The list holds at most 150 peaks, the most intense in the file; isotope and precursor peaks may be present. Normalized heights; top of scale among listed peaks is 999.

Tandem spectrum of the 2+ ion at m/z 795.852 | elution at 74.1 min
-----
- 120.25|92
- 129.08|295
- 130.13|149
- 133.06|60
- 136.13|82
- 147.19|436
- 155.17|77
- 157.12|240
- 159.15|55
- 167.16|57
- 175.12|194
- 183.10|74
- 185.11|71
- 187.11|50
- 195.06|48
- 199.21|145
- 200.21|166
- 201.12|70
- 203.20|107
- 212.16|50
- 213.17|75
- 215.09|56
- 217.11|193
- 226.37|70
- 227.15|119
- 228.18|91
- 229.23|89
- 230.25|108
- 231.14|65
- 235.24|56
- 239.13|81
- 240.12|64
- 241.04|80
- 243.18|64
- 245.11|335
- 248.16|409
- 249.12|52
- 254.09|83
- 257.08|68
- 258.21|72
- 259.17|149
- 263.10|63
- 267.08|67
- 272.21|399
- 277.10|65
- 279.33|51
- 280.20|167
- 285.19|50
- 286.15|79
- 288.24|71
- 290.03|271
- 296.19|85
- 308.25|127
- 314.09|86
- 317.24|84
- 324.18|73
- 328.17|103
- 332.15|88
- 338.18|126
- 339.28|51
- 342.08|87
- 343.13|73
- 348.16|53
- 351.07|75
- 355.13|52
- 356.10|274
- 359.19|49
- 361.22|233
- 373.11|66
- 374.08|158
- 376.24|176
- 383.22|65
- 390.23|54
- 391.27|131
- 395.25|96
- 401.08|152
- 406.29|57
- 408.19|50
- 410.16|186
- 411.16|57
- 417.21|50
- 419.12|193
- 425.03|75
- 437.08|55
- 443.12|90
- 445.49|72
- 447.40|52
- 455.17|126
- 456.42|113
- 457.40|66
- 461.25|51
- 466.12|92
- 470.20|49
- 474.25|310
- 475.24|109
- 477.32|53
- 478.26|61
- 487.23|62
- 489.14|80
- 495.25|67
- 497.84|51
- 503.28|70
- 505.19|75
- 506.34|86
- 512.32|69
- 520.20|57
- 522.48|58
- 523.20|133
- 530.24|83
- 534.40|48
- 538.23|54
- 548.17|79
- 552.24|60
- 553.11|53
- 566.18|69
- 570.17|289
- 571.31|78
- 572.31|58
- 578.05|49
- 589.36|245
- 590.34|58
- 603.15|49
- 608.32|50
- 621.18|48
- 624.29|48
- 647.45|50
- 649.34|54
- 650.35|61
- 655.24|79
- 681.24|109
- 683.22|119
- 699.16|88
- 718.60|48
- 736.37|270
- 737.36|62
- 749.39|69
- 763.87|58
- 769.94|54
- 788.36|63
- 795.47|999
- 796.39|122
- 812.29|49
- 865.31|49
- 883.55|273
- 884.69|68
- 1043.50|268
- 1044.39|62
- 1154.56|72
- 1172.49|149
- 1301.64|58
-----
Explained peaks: y1 +K 147.19, y2 +T 248.16, y3 +L 361.22, y4 +L 474.25, y5 +D 589.36, y6 +F 736.37, y7 +F 883.55, y8 +C[Carbamidomethyl] 1043.50, y9 +E 1172.49, y10 +E 1301.64, b2 +SS 175.12, b3 +D 290.03, b4 +E 419.12, b5 +E 548.17, y1-H2O 129.08, y9-H2O 1154.56, b2-H2O 157.12, b4-H2O 401.08, b5-H2O 530.24, a5 520.20, y4 iso1 475.24, y5 iso1 590.34, y6 iso1 737.36, y7 iso1 884.69, y8 iso1 1044.39
Leading candidate: SSDEEC[Carbamidomethyl]FFDLLTK
ID confidence: near certain, 99%
Mods: carbamidomethylation on C6
Matched intensity: 28%
Bonds covered: 11 of 12
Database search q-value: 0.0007
Taxon: Homo sapiens
Peptide ends: one end was not made by the enzyme

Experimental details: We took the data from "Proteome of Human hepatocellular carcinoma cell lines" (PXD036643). The analysed material came from Homo sapiens. Conditions of this sample: run type: fraction series; strain: HCCLM3; material: cultured cells; health: hepatocellular carcinoma; medium: DMEM with 10% fetal bovine serum; extract: whole-cell lysate tryptic peptides, high-pH reversed-phase fractionated; fraction: 3. The enzyme used for digestion was trypsin. Mass spectrometer Q Exactive HF, fragmentation HCD. Fragment masses are of low resolution, good to about 0.5 m/z.